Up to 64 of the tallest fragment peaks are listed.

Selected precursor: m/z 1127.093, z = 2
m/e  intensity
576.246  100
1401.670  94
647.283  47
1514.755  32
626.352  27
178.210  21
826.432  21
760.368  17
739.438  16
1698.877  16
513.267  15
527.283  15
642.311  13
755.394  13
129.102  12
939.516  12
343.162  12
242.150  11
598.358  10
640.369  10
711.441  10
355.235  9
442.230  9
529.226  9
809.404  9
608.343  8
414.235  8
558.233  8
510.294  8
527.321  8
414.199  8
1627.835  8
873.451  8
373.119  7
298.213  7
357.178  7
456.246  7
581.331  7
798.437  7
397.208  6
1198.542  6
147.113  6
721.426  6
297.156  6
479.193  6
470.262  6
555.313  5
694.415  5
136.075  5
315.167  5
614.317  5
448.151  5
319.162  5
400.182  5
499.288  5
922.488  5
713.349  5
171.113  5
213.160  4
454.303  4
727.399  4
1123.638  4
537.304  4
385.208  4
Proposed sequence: IVGDGIAILPTSNELLAPC(cam)DGK 0.99
Elemental formula: C98H165N25O33S
Intensity explained: 72%
Bonds covered: 14 of 21
Precursor neutral mass: 2252.171 Da
Order not shown by the fragments: I1-V2, G3-D4, P10-E14, D20-G21
Assignments: 129.102 -> y(1)-H2O, 147.113 -> y(1), 171.113 -> internal GI, 213.160 -> b(2), 242.150 -> internal GIA, 298.213 -> internal IAI, 319.162 -> y(3), 343.162 -> internal GDGI, 355.235 -> internal GIAI, 357.178 -> internal NEL, 373.119 -> internal PC(cam)D, 385.208 -> b(4), 400.182 -> internal PTSN, 414.235 -> a(5), 442.230 -> b(5), 470.262 -> internal NELL, 479.193 -> y(4), 527.321 -> a(6), 529.226 -> internal PTSNE, 537.304 -> b(6)-H2O, 555.313 -> b(6), 558.233 -> y(5)-H2O, 576.246 -> y(5), 598.358 -> a(7), 608.343 -> b(7)-H2O, 626.352 -> b(7), 642.311 -> internal PTSNEL, 647.283 -> y(6), 711.441 -> a(8), 721.426 -> b(8)-H2O, 739.438 -> b(8), 760.368 -> y(7), 873.451 -> y(8), 1401.670 -> y(13), 1514.755 -> y(14), 1627.835 -> y(15), 1698.877 -> y(16)

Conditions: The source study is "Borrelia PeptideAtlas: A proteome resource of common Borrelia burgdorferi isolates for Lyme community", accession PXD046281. The sample material stems from Borreliella burgdorferi. Sample conditions: run type: fraction series; strain: B31-5A4; extract: total proteome, high pH reversed-phase fractionation; fraction: fraction 11.